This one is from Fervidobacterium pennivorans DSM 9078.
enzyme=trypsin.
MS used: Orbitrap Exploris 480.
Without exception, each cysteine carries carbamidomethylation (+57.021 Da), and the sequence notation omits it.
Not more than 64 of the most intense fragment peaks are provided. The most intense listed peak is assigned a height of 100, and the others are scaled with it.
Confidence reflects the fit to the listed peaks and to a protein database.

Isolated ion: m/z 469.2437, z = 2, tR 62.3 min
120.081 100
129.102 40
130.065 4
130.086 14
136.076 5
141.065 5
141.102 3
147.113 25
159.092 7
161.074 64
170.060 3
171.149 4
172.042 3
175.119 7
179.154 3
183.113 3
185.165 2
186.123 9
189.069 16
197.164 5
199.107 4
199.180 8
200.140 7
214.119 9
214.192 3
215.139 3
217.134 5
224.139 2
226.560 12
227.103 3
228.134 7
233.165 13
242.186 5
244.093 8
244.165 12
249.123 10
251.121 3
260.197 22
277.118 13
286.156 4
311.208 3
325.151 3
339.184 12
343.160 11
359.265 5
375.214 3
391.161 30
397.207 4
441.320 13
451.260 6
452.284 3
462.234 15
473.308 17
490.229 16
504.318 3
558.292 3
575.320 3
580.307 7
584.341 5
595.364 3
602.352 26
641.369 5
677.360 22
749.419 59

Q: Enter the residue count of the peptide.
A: 8 residues.

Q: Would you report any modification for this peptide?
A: No reportable modification.

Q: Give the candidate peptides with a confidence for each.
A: GMFENVLK
Match confidence: 99%

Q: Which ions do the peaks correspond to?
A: imm(F) = 120.081, y1-H2O = 129.102, y1-NH3 = 130.086, y1 = 147.113, a2 = 161.074, internal NV-CO = 186.123, b2 = 189.069, internal NV = 214.119, y2-H2O = 242.186, internal EN = 244.093, internal FE-CO = 249.123, y2 = 260.197, internal FE = 277.118, internal ENV-H2O = 325.151, internal ENV = 343.160, y3 = 359.265, y6 2+ = 375.214, internal FEN = 391.161, y4 = 473.308, internal FENV = 490.229, y5-H2O = 584.341, y5 = 602.352, y6 = 749.419